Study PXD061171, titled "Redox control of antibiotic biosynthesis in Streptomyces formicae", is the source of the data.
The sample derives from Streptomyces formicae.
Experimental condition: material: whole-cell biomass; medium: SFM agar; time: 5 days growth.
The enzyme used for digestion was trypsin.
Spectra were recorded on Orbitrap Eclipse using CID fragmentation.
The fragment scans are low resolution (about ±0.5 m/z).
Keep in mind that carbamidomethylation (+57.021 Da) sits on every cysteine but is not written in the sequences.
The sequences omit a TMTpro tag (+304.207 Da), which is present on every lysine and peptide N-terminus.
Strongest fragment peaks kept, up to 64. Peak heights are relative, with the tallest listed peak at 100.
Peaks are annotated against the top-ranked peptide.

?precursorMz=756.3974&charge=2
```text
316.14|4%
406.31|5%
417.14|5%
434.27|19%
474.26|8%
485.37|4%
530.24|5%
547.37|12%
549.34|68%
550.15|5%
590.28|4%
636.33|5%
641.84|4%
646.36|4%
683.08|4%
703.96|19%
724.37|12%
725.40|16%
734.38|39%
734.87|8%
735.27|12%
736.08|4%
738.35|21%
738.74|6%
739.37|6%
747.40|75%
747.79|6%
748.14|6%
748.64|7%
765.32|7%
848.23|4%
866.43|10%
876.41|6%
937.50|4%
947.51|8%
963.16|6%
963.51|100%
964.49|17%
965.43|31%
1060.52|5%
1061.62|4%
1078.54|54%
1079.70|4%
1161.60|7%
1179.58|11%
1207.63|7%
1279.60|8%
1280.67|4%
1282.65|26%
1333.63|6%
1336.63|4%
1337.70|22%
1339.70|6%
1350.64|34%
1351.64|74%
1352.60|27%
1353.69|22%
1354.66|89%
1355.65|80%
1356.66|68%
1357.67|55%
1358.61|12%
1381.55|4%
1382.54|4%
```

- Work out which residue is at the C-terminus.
  R = arginine.

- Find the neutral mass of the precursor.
  The m/z less the proton mass (1.00728), all multiplied by 2, is 1510.780 Da.

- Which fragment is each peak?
  316.14: y3-NH3 | 406.31: a1 | 417.14: y4-NH3 | 434.27: y4 or b1 | 530.24: y5-NH3 | 547.37: y5 | 549.34: b2 | 550.15: b2 iso1 | 636.33: b3 | 646.36: y6 | 765.32: b4 | 866.43: b5 | 876.41: y8 | 937.50: a6 | 947.51: b6-H2O | 963.51: y9 | 964.49: y9 iso1 | 965.43: b6 | 1078.54: y10 | 1079.70: y10 iso1 | 1161.60: b8-H2O | 1179.58: b8 | 1337.70: b10

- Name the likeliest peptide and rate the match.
  EDSETVLTGTR
Match confidence: near certain, 99%

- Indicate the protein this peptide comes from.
  Dihydroorotase (pyrC, A0ABY3WT41), residues 65 to 75.

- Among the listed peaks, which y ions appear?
  y5, y6, y8, y9 and y10.